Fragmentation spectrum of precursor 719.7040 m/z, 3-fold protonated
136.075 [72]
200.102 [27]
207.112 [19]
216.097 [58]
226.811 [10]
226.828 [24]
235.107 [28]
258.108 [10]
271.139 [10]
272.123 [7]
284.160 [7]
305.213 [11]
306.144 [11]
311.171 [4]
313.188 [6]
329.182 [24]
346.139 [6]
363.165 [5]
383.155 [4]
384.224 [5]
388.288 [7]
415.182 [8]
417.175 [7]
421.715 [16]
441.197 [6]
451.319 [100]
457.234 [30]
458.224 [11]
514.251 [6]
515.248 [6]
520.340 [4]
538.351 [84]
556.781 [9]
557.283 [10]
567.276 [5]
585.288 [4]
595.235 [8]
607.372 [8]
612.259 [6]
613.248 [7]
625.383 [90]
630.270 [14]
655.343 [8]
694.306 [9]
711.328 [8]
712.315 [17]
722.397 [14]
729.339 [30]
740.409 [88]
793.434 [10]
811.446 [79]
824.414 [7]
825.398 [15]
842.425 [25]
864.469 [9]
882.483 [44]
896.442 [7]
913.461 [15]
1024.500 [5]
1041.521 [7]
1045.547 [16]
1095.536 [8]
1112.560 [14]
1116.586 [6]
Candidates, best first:
1. TNLEGDVLAQAYAADSSK[TMTpro] | 0.99
Formula: C86[13C]7H150N22[15N]2O34
Monoisotopic mass: 2156.0922 Da
Precursor error: -0.9 ppm
Explained intensity: 86%
Bonds covered: 16 of 17
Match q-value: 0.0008
Protein match: Elongation factor Ts (tsf, P61331)
Protein's organism: Bdellovibrio bacteriovorus
Precursor neutral mass: 2156.090 Da
Order not fixed by the main ion series: T1-N2
What each peak is:
451.319 y1
538.351 y2
625.383 y3
740.409 y4
811.446 y5
882.483 y6
1045.547 y7
1116.586 y8
216.097 b2
329.182 b3
458.224 b4
515.248 b5
630.270 b6
729.339 b7
842.425 b8
913.461 b9
1041.521 b10
1112.560 b11
520.340 y2-H2O
607.372 y3-H2O
722.397 y4-H2O
793.434 y5-H2O
864.469 y6-H2O
311.171 b3-H2O
441.197 b4-NH3
612.259 b6-H2O
613.248 b6-NH3
711.328 b7-H2O
712.315 b7-NH3
824.414 b8-H2O
825.398 b8-NH3
896.442 b9-NH3
1024.500 b10-NH3
1095.536 b11-NH3
200.102 internal AQ
207.112 internal AY-CO
235.107 internal AY
258.108 internal AAD
271.139 internal AQA
272.123 internal GDV
306.144 internal AYA
313.188 internal LAQ
363.165 internal QAY
384.224 internal LAQA
415.182 internal LEGD
136.075 imm(Y)
305.213 cleaved tag

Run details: Enzyme used for proteolysis: trypsin. The measurements were made on Orbitrap Fusion Lumos.